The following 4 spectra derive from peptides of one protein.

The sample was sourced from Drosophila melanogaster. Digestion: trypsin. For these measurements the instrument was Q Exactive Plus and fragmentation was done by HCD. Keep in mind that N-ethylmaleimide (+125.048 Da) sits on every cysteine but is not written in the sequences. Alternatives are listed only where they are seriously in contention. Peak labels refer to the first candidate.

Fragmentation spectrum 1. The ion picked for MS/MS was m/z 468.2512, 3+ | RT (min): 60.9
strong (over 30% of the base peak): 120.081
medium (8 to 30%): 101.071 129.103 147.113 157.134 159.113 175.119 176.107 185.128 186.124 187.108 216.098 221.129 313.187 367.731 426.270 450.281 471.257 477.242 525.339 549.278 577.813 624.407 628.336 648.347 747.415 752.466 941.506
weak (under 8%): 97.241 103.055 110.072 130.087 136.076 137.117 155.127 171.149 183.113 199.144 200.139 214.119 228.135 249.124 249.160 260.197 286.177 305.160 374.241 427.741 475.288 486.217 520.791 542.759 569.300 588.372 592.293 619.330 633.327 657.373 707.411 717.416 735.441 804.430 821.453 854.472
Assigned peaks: 147.113 [y1], 260.197 [y2], 374.241 [y3], 475.288 [y4], 588.372 [y5], 717.416 [y6], 854.472 [y7], 427.741 [y7^2+], 941.506 [y8], 471.257 [y8^2+], 520.791 [y9^2+], 577.813 [y10^2+], 628.336 [y11^2+], 249.124 [b2], 129.103 [y1-18], 130.087 [y1-17], 286.177 [y5-17^2+], 569.300 [y10-17^2+], 619.330 [y11-18^2+], 221.129 [a2], 159.113 [internal VS-28], 186.124 [internal NV-28], 187.108 [internal VS], 200.139 [internal NL-28], 214.119 [internal NV], 216.098 [internal TN], 228.135 [internal NL], 110.072 [H immonium], 120.081 [F immonium]
Call: FTNVSHEITNLK
Confidence: 99%

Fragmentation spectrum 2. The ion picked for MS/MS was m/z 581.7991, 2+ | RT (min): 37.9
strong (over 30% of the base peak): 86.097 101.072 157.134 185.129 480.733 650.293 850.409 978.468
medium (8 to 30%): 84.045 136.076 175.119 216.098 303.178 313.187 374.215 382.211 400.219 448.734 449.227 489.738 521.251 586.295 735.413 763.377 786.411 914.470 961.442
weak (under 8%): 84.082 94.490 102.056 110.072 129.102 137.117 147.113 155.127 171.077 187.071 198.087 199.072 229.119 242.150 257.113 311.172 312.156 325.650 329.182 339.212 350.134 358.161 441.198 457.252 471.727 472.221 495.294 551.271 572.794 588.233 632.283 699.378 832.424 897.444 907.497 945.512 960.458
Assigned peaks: 175.119 [y1], 303.178 [y2], 374.215 [y3], 521.251 [y4], 650.293 [y5], 325.650 [y5^2+], 763.377 [y6], 850.409 [y7], 978.468 [y8], 489.738 [y8^2+], 185.129 [b2], 313.187 [b3], 400.219 [b4], 457.252 [y4-64], 586.295 [y5-64], 632.283 [y5-18], 699.378 [y6-64], 786.411 [y7-64], 914.470 [y8-64], 960.458 [y8-18], 961.442 [y8-17], 480.733 [y8-18^2+], 382.211 [b4-18], 495.294 [b5-18], 157.134 [a2], 572.794 [p-18^2+], 198.087 [internal QS-18], 216.098 [internal QS], 242.150 [internal IQ], 311.172 [internal IQS-18], 329.182 [internal IQS], 84.045 [E-18 immonium], 86.097 [L/I immonium], 101.072 [Q immonium], 102.056 [E immonium]
Call: AIQSLEM[Oxidation]AQR
Confidence: 99%

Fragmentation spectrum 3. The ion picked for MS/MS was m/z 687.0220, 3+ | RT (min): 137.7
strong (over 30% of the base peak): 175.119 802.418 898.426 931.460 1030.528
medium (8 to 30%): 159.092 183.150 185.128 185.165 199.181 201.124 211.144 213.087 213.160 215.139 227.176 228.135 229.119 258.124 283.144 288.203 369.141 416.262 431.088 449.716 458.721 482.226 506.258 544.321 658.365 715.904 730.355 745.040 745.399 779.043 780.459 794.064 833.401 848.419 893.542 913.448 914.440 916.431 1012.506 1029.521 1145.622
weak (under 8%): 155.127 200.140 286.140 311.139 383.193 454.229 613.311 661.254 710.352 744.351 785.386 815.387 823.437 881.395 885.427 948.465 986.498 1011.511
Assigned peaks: 175.119 [y1], 288.203 [y2], 416.262 [y3], 544.321 [y4], 658.365 [y5], 745.399 [y6], 802.418 [y7], 931.460 [y8], 1030.528 [y9], 258.124 [b2], 613.311 [b5], 744.351 [b6], 815.387 [b7], 916.431 [b8], 1029.521 [b9], 785.386 [y7-17], 913.448 [y8-18], 914.440 [y8-17], 898.426 [b8-18], 1011.511 [b9-18], 185.128 [internal AL], 185.165 [internal LV-28], 201.124 [internal VE-28], 213.160 [internal LV], 215.139 [internal TL], 229.119 [internal VE], 286.140 [internal VEG], 159.092 [W immonium]
Call: WALQNMATLVEGSNQQIR
Confidence: 99%

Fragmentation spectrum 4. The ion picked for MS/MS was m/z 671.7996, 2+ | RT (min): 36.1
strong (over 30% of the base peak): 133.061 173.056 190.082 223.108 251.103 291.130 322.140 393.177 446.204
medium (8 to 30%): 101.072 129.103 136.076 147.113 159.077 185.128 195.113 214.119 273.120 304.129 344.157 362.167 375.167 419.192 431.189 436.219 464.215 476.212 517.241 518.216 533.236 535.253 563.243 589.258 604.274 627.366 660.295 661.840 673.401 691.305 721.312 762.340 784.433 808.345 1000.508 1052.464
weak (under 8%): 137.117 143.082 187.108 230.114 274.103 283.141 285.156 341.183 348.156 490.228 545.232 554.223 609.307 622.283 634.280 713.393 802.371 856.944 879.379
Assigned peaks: 133.061 [y1], 190.082 [y2], 291.130 [y3], 362.167 [y4], 476.212 [y5], 563.243 [y6], 634.280 [y7], 721.312 [y8], 808.345 [y9], 879.379 [y10], 251.103 [b2], 322.140 [b3], 393.177 [b4], 464.215 [b5], 535.253 [b6], 622.283 [b7], 1052.464 [b12], 173.056 [y2-17], 273.120 [y3-18], 274.103 [y3-17], 344.157 [y4-18], 545.232 [y6-18], 304.129 [b3-18], 375.167 [b4-18], 446.204 [b5-18], 517.241 [b6-18], 604.274 [b7-18], 691.305 [b8-18], 762.340 [b9-18], 223.108 [a2], 436.219 [a5], 143.082 [internal AA], 159.077 [internal AS], 214.119 [internal AAA], 230.114 [internal AAS], 285.156 [internal AAAA], 136.076 [Y immonium]
Call: SYAAAASSASNATGN
Confidence: 99%

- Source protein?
  Nuclear pore complex protein Nup58 (Nup58, Q9VDV3).

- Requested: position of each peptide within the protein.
  FTNVSHEITNLK (347-358), WALQNMATLVEGSNQQIR (359-376), AIQSLEMAQR (385-394), SYAAAASSASNATGN (532-546).

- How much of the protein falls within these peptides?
  The covered part amounts to 55 of 546 residues (10%).